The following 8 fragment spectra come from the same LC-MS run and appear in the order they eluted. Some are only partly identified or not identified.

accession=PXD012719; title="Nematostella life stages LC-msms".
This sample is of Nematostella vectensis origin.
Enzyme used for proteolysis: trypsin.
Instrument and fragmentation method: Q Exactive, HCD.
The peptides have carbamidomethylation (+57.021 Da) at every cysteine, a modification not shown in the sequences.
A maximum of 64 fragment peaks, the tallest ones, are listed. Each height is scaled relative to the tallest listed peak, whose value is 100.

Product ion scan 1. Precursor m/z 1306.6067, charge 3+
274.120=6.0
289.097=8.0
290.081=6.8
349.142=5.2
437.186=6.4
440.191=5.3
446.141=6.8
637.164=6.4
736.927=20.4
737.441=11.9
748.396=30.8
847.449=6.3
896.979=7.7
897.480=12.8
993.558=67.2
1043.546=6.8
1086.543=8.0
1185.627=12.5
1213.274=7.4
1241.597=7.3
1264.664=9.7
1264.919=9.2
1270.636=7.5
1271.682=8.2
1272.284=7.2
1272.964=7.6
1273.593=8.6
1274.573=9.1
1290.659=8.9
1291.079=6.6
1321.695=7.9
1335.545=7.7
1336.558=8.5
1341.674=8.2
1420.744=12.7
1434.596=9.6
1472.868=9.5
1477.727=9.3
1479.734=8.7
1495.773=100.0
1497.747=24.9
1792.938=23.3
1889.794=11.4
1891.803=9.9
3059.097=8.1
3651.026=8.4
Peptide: VEMDPSDGEFEVVCQIECPSLPYNQPGTTYTLIK via the M+1 peak [low]
Precursor neutral mass: 3916.798 Da (M+1 peak)
Interpreted peaks:
274.120=6.0 [?]
289.097=8.0 [CQ internal]
290.081=6.8 [EC internal]
349.142=5.2 [?]
437.186=6.4 [?]
440.191=5.3 [?]
446.141=6.8 [?]
637.164=6.4 [?]
736.927=20.4 [?]
737.441=11.9 [?]
748.396=30.8 [y13^2]
847.449=6.3 [?]
896.979=7.7 [y16^2]
897.480=12.8 [y16^2 iso1]
993.558=67.2 [y9]
1043.546=6.8 [?]
1086.543=8.0 [?]
1185.627=12.5 [?]
1213.274=7.4 [?]
1241.597=7.3 [?]
1264.664=9.7 [?]
1264.919=9.2 [?]
1270.636=7.5 [?]
1271.682=8.2 [?]
1272.284=7.2 [?]
1272.964=7.6 [?]
1273.593=8.6 [?]
1274.573=9.1 [?]
1290.659=8.9 [?]
1291.079=6.6 [?]
1321.695=7.9 [?]
1335.545=7.7 [b12]
1336.558=8.5 [b12 iso1]
1341.674=8.2 [?]
1420.744=12.7 [?]
1434.596=9.6 [b13]
1472.868=9.5 [?]
1477.727=9.3 [?]
1479.734=8.7 [?]
1495.773=100.0 [y13]
1497.747=24.9 [?]
1792.938=23.3 [y16]
1889.794=11.4 [?]
1891.803=9.9 [?]
3059.097=8.1 [?]
3651.026=8.4 [?]

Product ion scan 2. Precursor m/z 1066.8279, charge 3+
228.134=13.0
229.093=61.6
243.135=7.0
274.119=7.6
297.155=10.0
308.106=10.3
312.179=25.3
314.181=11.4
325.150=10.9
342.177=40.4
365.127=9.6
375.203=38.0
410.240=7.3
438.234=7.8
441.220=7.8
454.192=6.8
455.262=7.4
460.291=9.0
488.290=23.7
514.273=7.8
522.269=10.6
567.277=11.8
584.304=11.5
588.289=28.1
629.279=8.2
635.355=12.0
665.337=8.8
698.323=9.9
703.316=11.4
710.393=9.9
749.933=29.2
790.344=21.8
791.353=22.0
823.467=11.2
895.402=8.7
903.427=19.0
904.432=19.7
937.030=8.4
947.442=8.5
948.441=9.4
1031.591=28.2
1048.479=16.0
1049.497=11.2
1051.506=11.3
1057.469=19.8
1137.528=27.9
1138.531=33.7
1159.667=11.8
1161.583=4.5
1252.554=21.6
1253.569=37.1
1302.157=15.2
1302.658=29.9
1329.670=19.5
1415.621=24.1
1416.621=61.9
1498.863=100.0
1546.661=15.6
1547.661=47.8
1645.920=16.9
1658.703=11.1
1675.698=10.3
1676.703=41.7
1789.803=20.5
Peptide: SELFQDDLYPDTLSDEPALTADEWLEGK via the M+1 peak [low]
Precursor neutral mass: 3197.462 Da (M+1 peak)
Interpreted peaks:
228.134=13.0 [?]
229.093=61.6 [?]
243.135=7.0 [?]
274.119=7.6 [?]
297.155=10.0 [?]
308.106=10.3 [?]
312.179=25.3 [?]
314.181=11.4 [?]
325.150=10.9 [?]
342.177=40.4 [?]
365.127=9.6 [?]
375.203=38.0 [?]
410.240=7.3 [?]
438.234=7.8 [?]
441.220=7.8 [?]
454.192=6.8 [?]
455.262=7.4 [?]
460.291=9.0 [?]
488.290=23.7 [?]
514.273=7.8 [?]
522.269=10.6 [?]
567.277=11.8 [?]
584.304=11.5 [?]
588.289=28.1 [?]
629.279=8.2 [?]
635.355=12.0 [?]
665.337=8.8 [y12^2]
698.323=9.9 [?]
703.316=11.4 [?]
710.393=9.9 [?]
749.933=29.2 [?]
790.344=21.8 [?]
791.353=22.0 [?]
823.467=11.2 [?]
895.402=8.7 [?]
903.427=19.0 [?]
904.432=19.7 [?]
937.030=8.4 [?]
947.442=8.5 [y8]
948.441=9.4 [b8]
1031.591=28.2 [?]
1048.479=16.0 [y9]
1049.497=11.2 [?]
1051.506=11.3 [?]
1057.469=19.8 [?]
1137.528=27.9 [?]
1138.531=33.7 [?]
1159.667=11.8 [?]
1161.583=4.5 [y10]
1252.554=21.6 [?]
1253.569=37.1 [?]
1302.157=15.2 [?]
1302.658=29.9 [?]
1329.670=19.5 [y12]
1415.621=24.1 [?]
1416.621=61.9 [?]
1498.863=100.0 [?]
1546.661=15.6 [?]
1547.661=47.8 [?]
1645.920=16.9 [?]
1658.703=11.1 [?]
1675.698=10.3 [?]
1676.703=41.7 [?]
1789.803=20.5 [?]

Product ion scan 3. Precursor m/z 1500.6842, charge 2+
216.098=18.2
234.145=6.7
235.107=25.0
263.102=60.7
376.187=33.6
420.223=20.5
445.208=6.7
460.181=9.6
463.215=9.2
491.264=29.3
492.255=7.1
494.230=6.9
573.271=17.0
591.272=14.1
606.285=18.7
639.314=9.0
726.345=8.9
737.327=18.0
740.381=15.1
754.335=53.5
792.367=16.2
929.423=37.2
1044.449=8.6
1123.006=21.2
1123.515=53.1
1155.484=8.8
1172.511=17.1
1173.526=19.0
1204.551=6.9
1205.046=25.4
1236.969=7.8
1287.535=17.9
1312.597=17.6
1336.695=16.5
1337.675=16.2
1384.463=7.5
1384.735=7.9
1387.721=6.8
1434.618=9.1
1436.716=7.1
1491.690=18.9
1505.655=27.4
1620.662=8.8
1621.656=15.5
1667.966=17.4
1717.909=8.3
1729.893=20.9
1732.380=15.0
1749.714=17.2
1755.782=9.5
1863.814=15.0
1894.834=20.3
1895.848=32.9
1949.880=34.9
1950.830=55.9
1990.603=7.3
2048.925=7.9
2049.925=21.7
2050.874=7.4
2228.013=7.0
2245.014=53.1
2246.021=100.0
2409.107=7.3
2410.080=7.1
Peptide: DFISQYPVVSIEDAFDQDHWDAWSK via the M+2 peak [high]
Organism: Nematostella vectensis; Precursor neutral mass: 2999.354 Da (M+2 peak)
Interpreted peaks:
216.098=18.2 [SQ internal]
234.145=6.7 [y2]
235.107=25.0 [a2]
263.102=60.7 [b2]
376.187=33.6 [b3]
420.223=20.5 [y3]
445.208=6.7 [b4-H2O]
460.181=9.6 [DAWS internal]
463.215=9.2 [b4]
491.264=29.3 [y4]
492.255=7.1 [?]
494.230=6.9 [?]
573.271=17.0 [b5-H2O]
591.272=14.1 [b5]
606.285=18.7 [y5]
639.314=9.0 [?]
726.345=8.9 [a6]
737.327=18.0 [?]
740.381=15.1 [?]
754.335=53.5 [b6]
792.367=16.2 [y6]
929.423=37.2 [y7]
1044.449=8.6 [y8]
1123.006=21.2 [y19^2]
1123.515=53.1 [y19^2 iso1]
1155.484=8.8 [y9-NH3]
1172.511=17.1 [y9]
1173.526=19.0 [?]
1204.551=6.9 [y20^2]
1205.046=25.4 [y20^2 iso1]
1236.969=7.8 [?]
1287.535=17.9 [y10]
1312.597=17.6 [?]
1336.695=16.5 [?]
1337.675=16.2 [?]
1384.463=7.5 [?]
1384.735=7.9 [?]
1387.721=6.8 [?]
1434.618=9.1 [y11]
1436.716=7.1 [?]
1491.690=18.9 [?]
1505.655=27.4 [y12]
1620.662=8.8 [y13]
1621.656=15.5 [y13 iso1]
1667.966=17.4 [?]
1717.909=8.3 [?]
1729.893=20.9 [?]
1732.380=15.0 [?]
1749.714=17.2 [y14]
1755.782=9.5 [?]
1863.814=15.0 [?]
1894.834=20.3 [?]
1895.848=32.9 [?]
1949.880=34.9 [?]
1950.830=55.9 [?]
1990.603=7.3 [?]
2048.925=7.9 [y17]
2049.925=21.7 [y17 iso1]
2050.874=7.4 [?]
2228.013=7.0 [y19-NH3]
2245.014=53.1 [y19]
2246.021=100.0 [y19 iso1]
2409.107=7.3 [?]
2410.080=7.1 [?]

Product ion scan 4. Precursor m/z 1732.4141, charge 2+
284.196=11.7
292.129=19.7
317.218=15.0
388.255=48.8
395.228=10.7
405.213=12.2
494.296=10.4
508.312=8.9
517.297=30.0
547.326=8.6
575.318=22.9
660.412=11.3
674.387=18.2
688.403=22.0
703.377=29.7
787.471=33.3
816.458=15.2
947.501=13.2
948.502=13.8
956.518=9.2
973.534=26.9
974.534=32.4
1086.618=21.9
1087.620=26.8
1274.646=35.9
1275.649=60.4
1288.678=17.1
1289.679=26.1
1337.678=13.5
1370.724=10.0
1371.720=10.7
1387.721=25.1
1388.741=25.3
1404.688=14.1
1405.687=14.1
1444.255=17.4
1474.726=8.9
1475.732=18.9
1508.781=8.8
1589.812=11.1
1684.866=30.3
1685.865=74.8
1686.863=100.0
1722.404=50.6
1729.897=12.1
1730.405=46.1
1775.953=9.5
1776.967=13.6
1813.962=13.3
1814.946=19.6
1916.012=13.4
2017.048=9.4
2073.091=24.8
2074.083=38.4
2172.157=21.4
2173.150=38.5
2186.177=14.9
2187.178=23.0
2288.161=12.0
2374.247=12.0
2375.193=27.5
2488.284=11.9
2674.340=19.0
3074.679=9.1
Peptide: LGLYNLVGEISDVGTTKP[Oxidation]IAEPTEMLWEAGIK via the M+3 peak [fairly high]
Organism: Nematostella vectensis; Precursor neutral mass: 3462.814 Da (M+3 peak)
Interpreted peaks:
284.196=11.7 [b3]
292.129=19.7 [?]
317.218=15.0 [y3]
388.255=48.8 [y4]
395.228=10.7 [?]
405.213=12.2 [?]
494.296=10.4 [?]
508.312=8.9 [?]
517.297=30.0 [y5]
547.326=8.6 [?]
575.318=22.9 [?]
660.412=11.3 [?]
674.387=18.2 [b6]
688.403=22.0 [?]
703.377=29.7 [y6]
787.471=33.3 [?]
816.458=15.2 [y7]
947.501=13.2 [y8]
948.502=13.8 [y8 iso1]
956.518=9.2 [?]
973.534=26.9 [?]
974.534=32.4 [?]
1086.618=21.9 [?]
1087.620=26.8 [?]
1274.646=35.9 [?]
1275.649=60.4 [?]
1288.678=17.1 [?]
1289.679=26.1 [?]
1337.678=13.5 [?]
1370.724=10.0 [?]
1371.720=10.7 [?]
1387.721=25.1 [?]
1388.741=25.3 [?]
1404.688=14.1 [?]
1405.687=14.1 [?]
1444.255=17.4 [?]
1474.726=8.9 [y13]
1475.732=18.9 [y13 iso1]
1508.781=8.8 [?]
1589.812=11.1 [?]
1684.866=30.3 [?]
1685.865=74.8 [?]
1686.863=100.0 [?]
1722.404=50.6 [?]
1729.897=12.1 [?]
1730.405=46.1 [?]
1775.953=9.5 [?]
1776.967=13.6 [?]
1813.962=13.3 [?]
1814.946=19.6 [?]
1916.012=13.4 [?]
2017.048=9.4 [?]
2073.091=24.8 [?]
2074.083=38.4 [?]
2172.157=21.4 [?]
2173.150=38.5 [?]
2186.177=14.9 [?]
2187.178=23.0 [?]
2288.161=12.0 [?]
2374.247=12.0 [?]
2375.193=27.5 [?]
2488.284=11.9 [?]
2674.340=19.0 [?]
3074.679=9.1 [?]

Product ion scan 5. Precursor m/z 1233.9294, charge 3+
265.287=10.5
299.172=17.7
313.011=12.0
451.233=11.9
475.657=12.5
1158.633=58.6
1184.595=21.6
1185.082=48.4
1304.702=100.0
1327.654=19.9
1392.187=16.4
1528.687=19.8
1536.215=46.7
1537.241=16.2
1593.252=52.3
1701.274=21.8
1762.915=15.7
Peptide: LNASQLCEEWVAFSQ[Deamidated]ALEDSDPTLATLEKFER via the M+1 peak [very low]; else LNASQLCEEWVAFSQALEDSDPTLATLEKFER via the M+2 peak [very low]
Precursor neutral mass: 3698.766 Da (M+1 peak)
Interpreted peaks (first sequence):
265.287=10.5 [?]
299.172=17.7 [b3]
313.011=12.0 [?]
451.233=11.9 [y3]
475.657=12.5 [?]
1158.633=58.6 [?]
1184.595=21.6 [?]
1185.082=48.4 [y21^2]
1304.702=100.0 [?]
1327.654=19.9 [y23^2]
1392.187=16.4 [y24^2]
1528.687=19.8 [?]
1536.215=46.7 [?]
1537.241=16.2 [?]
1593.252=52.3 [y27^2]
1701.274=21.8 [?]
1762.915=15.7 [?]

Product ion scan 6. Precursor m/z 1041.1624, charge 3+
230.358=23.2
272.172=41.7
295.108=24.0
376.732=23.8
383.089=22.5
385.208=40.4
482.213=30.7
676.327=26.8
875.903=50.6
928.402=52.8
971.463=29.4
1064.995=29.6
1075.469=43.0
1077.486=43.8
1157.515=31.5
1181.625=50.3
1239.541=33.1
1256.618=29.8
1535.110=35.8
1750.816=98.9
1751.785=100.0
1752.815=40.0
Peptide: TIIDDLDNAADVIPLSTNYFSMLDCFR via the M+2 peak [fairly high]
Organism: Nematostella vectensis; Precursor neutral mass: 3120.465 Da (M+2 peak)
Interpreted peaks:
230.358=23.2 [?]
272.172=41.7 [?]
295.108=24.0 [?]
376.732=23.8 [?]
383.089=22.5 [?]
385.208=40.4 [?]
482.213=30.7 [y3]
676.327=26.8 [PLSTNY internal]
875.903=50.6 [y14^2]
928.402=52.8 [y7]
971.463=29.4 [b9]
1064.995=29.6 [?]
1075.469=43.0 [y8]
1077.486=43.8 [?]
1157.515=31.5 [b11]
1181.625=50.3 [?]
1239.541=33.1 [?]
1256.618=29.8 [b12]
1535.110=35.8 [?]
1750.816=98.9 [y14]
1751.785=100.0 [?]
1752.815=40.0 [?]

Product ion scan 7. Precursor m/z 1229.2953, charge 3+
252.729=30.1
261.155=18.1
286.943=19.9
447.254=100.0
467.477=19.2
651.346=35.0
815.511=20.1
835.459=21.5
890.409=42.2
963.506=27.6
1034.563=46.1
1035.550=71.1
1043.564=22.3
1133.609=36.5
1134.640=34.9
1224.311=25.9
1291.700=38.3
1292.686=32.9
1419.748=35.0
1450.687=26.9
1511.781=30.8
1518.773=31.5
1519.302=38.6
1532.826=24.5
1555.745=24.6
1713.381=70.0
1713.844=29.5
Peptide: CVPEEDGITVHSATQWIDLLQSAVAQALGFSVNK via the M+2 peak [fairly high]
Organism: Nematostella vectensis; Precursor neutral mass: 3684.864 Da (M+2 peak)
Interpreted peaks:
252.729=30.1 [?]
261.155=18.1 [y2]
286.943=19.9 [?]
447.254=100.0 [y4]
467.477=19.2 [?]
651.346=35.0 [y6]
815.511=20.1 [?]
835.459=21.5 [y8]
890.409=42.2 [?]
963.506=27.6 [?]
1034.563=46.1 [y10]
1035.550=71.1 [?]
1043.564=22.3 [?]
1133.609=36.5 [y11]
1134.640=34.9 [?]
1224.311=25.9 [?]
1291.700=38.3 [y13]
1292.686=32.9 [y24^2]
1419.748=35.0 [y14]
1450.687=26.9 [?]
1511.781=30.8 [?]
1518.773=31.5 [?]
1519.302=38.6 [?]
1532.826=24.5 [y15]
1555.745=24.6 [?]
1713.381=70.0 [?]
1713.844=29.5 [?]

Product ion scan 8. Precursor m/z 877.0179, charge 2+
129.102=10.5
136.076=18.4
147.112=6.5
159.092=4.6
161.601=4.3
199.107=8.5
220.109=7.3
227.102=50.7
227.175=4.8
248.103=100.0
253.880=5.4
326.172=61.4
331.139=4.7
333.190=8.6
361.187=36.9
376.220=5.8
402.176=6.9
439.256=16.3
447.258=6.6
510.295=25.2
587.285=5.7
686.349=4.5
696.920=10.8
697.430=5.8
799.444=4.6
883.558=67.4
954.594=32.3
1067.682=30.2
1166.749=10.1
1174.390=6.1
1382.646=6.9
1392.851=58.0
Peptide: [Carbamyl]-GFLPEVLAPLILATQK [fairly high]
Organism: Nematostella vectensis; Precursor neutral mass: 1752.021 Da
Interpreted peaks:
129.102=10.5 [y1-H2O]
136.076=18.4 [?]
147.112=6.5 [y1]
159.092=4.6 [?]
161.601=4.3 [?]
199.107=8.5 [PE-CO internal]
220.109=7.3 [a2]
227.102=50.7 [PE internal]
227.175=4.8 [LI internal]
248.103=100.0 [b2]
253.880=5.4 [?]
326.172=61.4 [PEV internal]
331.139=4.7 [?]
333.190=8.6 [a3]
361.187=36.9 [b3]
376.220=5.8 [y3]
402.176=6.9 [?]
439.256=16.3 [LPEV internal]
447.258=6.6 [y4]
510.295=25.2 [PEVLA internal]
587.285=5.7 [b5]
686.349=4.5 [b6]
696.920=10.8 [y13^2]
697.430=5.8 [?]
799.444=4.6 [b7]
883.558=67.4 [y8]
954.594=32.3 [y9]
1067.682=30.2 [y10]
1166.749=10.1 [y11]
1174.390=6.1 [?]
1382.646=6.9 [?]
1392.851=58.0 [y13]